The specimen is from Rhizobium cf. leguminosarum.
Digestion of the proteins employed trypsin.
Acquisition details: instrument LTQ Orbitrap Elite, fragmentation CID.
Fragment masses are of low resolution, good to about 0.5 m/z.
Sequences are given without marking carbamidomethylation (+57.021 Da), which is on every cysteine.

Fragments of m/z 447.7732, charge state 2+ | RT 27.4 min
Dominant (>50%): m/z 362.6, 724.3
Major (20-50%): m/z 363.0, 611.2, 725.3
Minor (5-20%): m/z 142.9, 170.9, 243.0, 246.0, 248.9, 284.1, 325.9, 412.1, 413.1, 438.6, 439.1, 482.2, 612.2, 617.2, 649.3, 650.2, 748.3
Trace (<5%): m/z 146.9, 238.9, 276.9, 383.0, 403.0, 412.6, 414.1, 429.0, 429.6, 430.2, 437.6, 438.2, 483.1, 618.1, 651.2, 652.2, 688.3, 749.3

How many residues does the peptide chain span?
Residue count: 8.

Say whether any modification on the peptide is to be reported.
No, there is none to report.

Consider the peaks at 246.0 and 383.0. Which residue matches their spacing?
The difference is 137.0, which corresponds to histidine (H), residue mass 137.1.

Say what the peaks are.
[(146.9, "y1 +K"), (246.0, "y2 +V"), (383.0, "y3 +H"), (482.2, "y4 +V"), (611.2, "y5 +E"), (724.3, "y6 +L"), (362.6, "y6^2"), (412.1, "y7^2 +V"), (170.9, "b2 +AV"), (284.1, "b3 +L"), (413.1, "b4 +E"), (649.3, "b6 +VH"), (748.3, "b7 +V"), (142.9, "a2"), (438.6, "prec-H2O^2"), (414.1, "b4 iso1"), (483.1, "y4 iso1"), (612.2, "y5 iso1"), (725.3, "y6 iso1"), (749.3, "b7 iso1")]

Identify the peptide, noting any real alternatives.
AVLEVHVK [0.99]

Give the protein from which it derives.
Lipopolysaccharide export system ATP-binding protein (GGE66_002553, A0A7W9ZSD3, Rhizobium leguminosarum), residues 127 to 134; number of other genes with the same peptide: 5.